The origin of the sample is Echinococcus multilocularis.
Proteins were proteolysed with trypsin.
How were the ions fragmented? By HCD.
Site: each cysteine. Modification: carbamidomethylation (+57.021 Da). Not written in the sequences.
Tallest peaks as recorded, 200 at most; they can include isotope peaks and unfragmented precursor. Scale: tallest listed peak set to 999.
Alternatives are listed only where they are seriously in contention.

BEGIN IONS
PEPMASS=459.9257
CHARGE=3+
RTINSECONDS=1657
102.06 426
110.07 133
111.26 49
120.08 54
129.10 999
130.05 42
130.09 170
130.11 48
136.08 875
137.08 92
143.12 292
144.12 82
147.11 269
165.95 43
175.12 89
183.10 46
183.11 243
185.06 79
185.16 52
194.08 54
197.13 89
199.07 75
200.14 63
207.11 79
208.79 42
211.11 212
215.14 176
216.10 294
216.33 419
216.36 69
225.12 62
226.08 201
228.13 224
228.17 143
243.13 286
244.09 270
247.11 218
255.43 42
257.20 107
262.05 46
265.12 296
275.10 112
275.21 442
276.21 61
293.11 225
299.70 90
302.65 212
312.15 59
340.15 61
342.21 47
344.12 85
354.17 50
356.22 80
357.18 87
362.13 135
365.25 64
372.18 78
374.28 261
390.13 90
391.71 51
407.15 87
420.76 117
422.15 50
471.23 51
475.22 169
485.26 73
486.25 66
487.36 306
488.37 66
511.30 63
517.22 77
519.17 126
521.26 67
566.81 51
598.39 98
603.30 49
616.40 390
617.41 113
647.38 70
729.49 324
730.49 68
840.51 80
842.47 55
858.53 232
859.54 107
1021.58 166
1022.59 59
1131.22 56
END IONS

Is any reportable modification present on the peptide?
No, nothing to report.

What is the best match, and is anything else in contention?
LNEYEIELVKK
Reliability: very high, 99%

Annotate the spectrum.
y1 (147.11); y2 (275.21); y3 (374.28); y4 (487.36); y5 (616.40); y6 (729.49); y6^2+ (365.25); y7 (858.53); y8 (1021.58); y8^2+ (511.30); b2 (228.13); b3 (357.18); y1-18 (129.10); y1-17 (130.09); y2-18 (257.20); y5-18 (598.39); y5-18^2+ (299.70); y7-18 (840.51); y7-18^2+ (420.76); y9-18^2+ (566.81); b2-17 (211.11); b3-17 (340.15); a2 (200.14); int EIE-18 (354.17); int IEL (356.22); int EIE (372.18); int NEY (407.15); int EYE (422.15); int EIEL (485.26); imm E (102.06); imm Y (136.08); y1-18 isotope (130.11); imm Y isotope (137.08); y2 isotope (276.21); y4 isotope (488.37); y6 isotope (730.49); y8 isotope (1022.59)

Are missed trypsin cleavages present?
Yes, 1: after K10.

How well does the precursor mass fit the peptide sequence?
The calculated m/z equals 459.9257; accordingly, the error equals +0.1 ppm.